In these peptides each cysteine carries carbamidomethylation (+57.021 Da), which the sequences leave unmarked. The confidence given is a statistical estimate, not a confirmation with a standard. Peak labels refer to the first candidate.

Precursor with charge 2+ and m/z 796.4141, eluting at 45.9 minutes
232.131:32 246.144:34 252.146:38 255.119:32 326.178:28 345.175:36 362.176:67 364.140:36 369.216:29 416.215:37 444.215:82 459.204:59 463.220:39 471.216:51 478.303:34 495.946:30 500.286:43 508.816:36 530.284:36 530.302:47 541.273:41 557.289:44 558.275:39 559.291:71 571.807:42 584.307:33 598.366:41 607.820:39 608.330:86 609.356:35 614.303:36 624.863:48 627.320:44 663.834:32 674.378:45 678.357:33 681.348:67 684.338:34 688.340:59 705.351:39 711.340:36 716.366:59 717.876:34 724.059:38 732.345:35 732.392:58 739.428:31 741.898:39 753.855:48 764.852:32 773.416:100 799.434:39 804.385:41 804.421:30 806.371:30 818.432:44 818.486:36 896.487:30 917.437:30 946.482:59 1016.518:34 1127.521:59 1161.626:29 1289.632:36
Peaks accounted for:
232.131 → y3
459.204 → b4
558.275 → b5
705.351 → b6
818.432 → b7
946.482 → b8
530.284 → a5
Candidate peptides:
#1 TLEDVFLQLTAEAAA | highly likely, 90%
Modified residues: none | Formula: C71H114N16O25 | Calculated mass: 1590.8141 Da | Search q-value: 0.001 | From protein: ABC transporter ATP-binding protein (CCNA_00881, A0A0H3C816) | Species: Caulobacter vibrioides | Order taken from the database: T1-D4, L9-E12

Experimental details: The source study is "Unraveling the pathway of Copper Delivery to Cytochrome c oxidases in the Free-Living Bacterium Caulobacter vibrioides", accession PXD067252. The sample was taken from Caulobacter vibrioides NA1000. Sample details: strain: NA1000; material: whole cells. Digested with trypsin. MS instrument: timsTOF Pro.